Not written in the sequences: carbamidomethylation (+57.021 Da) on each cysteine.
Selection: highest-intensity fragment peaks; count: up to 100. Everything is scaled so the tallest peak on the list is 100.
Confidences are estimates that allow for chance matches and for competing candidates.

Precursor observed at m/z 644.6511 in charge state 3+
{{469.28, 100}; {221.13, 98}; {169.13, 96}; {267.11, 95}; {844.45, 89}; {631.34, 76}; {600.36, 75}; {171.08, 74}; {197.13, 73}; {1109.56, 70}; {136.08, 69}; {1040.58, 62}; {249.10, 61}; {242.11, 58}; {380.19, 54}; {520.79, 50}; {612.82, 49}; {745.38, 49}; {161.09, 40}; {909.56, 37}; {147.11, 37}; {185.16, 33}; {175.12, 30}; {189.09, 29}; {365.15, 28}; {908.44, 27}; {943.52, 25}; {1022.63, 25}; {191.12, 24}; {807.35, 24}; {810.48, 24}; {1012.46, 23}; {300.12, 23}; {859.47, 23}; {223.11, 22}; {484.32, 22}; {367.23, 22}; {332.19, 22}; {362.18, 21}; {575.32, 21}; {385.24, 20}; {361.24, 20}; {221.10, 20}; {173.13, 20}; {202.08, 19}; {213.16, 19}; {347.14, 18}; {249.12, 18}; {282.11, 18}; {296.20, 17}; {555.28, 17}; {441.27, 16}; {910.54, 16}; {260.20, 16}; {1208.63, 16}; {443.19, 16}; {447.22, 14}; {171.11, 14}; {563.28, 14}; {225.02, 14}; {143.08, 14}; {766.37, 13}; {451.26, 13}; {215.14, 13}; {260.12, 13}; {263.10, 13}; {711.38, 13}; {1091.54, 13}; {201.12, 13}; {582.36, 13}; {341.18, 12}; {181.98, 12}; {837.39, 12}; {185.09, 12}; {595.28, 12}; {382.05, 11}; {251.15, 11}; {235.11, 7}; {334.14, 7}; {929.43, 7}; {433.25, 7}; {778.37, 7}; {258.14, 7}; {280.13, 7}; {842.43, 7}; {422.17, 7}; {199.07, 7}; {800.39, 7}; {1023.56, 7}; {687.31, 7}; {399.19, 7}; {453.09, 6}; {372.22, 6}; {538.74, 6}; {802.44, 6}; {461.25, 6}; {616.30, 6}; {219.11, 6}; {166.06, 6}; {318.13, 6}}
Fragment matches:
136.08 Imm-Y
147.11 y1
161.09 a2
171.08 b2-H2O
189.09 b2
242.11 b3-H2O
260.12 b3
300.12 internal DTT-H2O
318.13 internal DTT
332.19 y3
334.14 internal AFD
422.17 internal SYGN
447.22 y4
555.28 y10^2
575.32 y5
802.44 y7
842.43 y8-NH3
859.47 y8
1091.54 y10-H2O
1109.56 y10
1208.63 y11
Possible sequences:
1) TSAFDTTVSYGNIKDANK (99%)
Molecular formula: C83H130N22O31; Calculated mass: 1930.9272 Da; Matched intensity: 22%; Cleavages seen: 10 of 17; Organism: Dreissena polymorpha; Measured neutral mass: 1930.931 Da; Residues the ladder does not order: T1-S2, F4-T7, S9-Y10, N12-I13, A16-N17
Looks chimeric with: TFPVVNPTTGQK [z=2] - b2 249.12, y6 631.34, y7 745.38, y8 844.45, y9 943.52, y10 1040.58

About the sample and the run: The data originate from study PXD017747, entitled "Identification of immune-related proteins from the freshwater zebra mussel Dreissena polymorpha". Organism(s): Dreissena polymorpha. Protein digestion was performed with trypsin. Mass spectrometer used: Q Exactive HF.